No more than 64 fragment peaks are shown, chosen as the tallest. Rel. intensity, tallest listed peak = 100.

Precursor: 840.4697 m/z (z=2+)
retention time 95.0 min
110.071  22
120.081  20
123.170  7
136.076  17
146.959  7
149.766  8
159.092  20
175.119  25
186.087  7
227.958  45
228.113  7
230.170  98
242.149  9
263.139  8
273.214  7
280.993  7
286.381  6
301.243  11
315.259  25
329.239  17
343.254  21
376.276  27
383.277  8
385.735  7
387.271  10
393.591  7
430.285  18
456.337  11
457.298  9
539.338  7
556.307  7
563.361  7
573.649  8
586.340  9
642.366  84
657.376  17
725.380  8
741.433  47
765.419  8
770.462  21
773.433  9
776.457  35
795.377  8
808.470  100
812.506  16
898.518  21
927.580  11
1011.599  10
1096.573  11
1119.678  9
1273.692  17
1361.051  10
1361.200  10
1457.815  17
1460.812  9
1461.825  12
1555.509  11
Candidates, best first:
1) (+229.16)-LNEALQLFM(+15.99)LSR - firm
Modified residues: a TMT 6/10/11-plex tag on the N-terminus and oxidation on M9 | Formula: C72[13C]4H127N18[15N]O21S | Theoretical neutral mass: 1678.9279 Da | Backbone bonds with an ion: 8 of 11 | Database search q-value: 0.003
Fragment annotation: {"120.081": "immonium F", "175.119": "y_1", "230.170": "cleaved tag", "315.259": "a_1", "343.254": "b_1", "457.298": "b_2", "586.340": "b_3", "657.376": "b_4", "770.462": "b_5", "808.470": "parent-CH4SO²⁺", "898.518": "b_6", "1011.599": "b_7", "1273.692": "y_11-CH4SO"}

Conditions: The sample was taken from Drosophila melanogaster. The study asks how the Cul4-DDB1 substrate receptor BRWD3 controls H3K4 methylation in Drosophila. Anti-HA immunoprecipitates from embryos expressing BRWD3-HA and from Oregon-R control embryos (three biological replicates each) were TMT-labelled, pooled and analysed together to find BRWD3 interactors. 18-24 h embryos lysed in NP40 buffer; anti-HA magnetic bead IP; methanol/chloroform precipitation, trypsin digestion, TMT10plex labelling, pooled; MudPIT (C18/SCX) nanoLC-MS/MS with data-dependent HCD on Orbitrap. The sample: material: embryos; time: 18-24 h after egg laying; extract: anti-HA immunoprecipitation; mixed conditions: BRWD3-HA IP and Oregon-R control IP, 3 replicates each. Digest: trypsin. The instrument was Orbitrap Fusion, and the fragmentation method was HCD.